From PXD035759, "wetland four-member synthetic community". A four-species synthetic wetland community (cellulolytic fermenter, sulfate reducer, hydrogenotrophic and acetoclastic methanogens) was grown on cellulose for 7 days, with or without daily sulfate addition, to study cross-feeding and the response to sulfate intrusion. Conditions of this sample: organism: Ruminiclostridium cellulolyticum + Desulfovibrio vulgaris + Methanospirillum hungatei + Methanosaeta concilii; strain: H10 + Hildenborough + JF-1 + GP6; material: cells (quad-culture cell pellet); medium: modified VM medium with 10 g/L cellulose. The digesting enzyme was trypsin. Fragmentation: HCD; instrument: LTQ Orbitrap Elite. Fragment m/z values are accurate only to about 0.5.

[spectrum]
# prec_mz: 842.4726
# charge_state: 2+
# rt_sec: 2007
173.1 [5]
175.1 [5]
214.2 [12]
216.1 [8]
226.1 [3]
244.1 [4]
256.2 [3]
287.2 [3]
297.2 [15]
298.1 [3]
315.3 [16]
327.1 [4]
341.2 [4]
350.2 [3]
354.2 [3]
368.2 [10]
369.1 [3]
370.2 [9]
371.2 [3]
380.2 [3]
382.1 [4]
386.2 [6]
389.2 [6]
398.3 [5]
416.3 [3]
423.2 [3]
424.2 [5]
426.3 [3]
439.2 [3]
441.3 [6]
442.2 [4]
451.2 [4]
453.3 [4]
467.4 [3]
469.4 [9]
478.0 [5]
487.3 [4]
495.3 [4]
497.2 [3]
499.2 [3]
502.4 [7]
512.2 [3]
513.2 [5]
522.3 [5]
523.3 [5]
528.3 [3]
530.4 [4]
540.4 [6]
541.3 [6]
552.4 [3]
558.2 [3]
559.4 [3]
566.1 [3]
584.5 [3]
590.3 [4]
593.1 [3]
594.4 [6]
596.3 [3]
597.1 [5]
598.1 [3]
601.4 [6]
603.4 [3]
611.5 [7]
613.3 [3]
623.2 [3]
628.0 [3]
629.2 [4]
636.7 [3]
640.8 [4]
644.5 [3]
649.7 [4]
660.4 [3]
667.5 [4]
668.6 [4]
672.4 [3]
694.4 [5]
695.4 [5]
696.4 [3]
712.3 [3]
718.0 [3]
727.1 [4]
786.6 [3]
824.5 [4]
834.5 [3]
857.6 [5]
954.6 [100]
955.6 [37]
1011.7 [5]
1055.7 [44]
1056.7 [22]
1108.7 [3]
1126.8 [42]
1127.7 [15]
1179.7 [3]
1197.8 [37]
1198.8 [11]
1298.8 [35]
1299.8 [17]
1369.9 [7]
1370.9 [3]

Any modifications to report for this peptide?
Negative.

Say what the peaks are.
{"y1": 175.1, "y3": 389.2, "y4": 502.4, "y7": 786.6, "y8": 857.6, "y9": 954.6, "y10": 1055.7, "y11": 1126.8, "y12": 1197.8, "y13": 1298.8, "y14": 1369.9, "b2": 214.2, "b3": 315.3, "b4": 386.2, "b5": 487.3, "y5-NH3": 584.5, "y12-H2O": 1179.7, "b3-H2O": 297.2, "b4-H2O": 368.2, "b5-H2O": 469.4, "b6-H2O": 540.4, "b6-NH3": 541.3, "b8-H2O": 712.3, "a3": 287.2, "a6": 530.4, "b4-H2O 13C": 369.1, "y9 13C": 955.6, "y10 13C": 1056.7, "y11 13C": 1127.7, "y12 13C": 1198.8, "y13 13C": 1299.8, "y14 13C": 1370.9}

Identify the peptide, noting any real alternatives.
#1 VNTATAATPANAVITLR (99%)

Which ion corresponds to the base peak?
The annotation at m/z 954.6 is y9, which stands for the last 9 residues (PANAVITLR), charge 1+.